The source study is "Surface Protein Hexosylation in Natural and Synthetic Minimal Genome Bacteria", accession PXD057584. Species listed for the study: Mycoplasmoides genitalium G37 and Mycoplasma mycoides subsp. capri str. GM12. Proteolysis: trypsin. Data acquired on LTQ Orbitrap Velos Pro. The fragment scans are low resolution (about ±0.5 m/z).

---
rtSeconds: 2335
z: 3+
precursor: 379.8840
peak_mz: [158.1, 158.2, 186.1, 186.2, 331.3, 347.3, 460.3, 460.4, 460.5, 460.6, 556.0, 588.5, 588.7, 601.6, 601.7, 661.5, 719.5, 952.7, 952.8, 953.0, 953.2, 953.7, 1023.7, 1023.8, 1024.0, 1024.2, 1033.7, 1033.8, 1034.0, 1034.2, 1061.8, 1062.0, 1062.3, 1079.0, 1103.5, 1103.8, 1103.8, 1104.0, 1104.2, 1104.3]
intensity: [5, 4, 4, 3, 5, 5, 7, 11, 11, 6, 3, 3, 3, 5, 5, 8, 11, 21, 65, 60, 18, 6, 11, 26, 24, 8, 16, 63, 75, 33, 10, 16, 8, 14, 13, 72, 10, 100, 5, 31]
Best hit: NANHIQIISK [0.50]
Fragment assignments: y3 = 347.3, y4 = 460.4, y5 = 588.5, y8 = 952.8, y9 = 1023.8, b2 = 186.1, b6-17 = 661.5, a2 = 158.2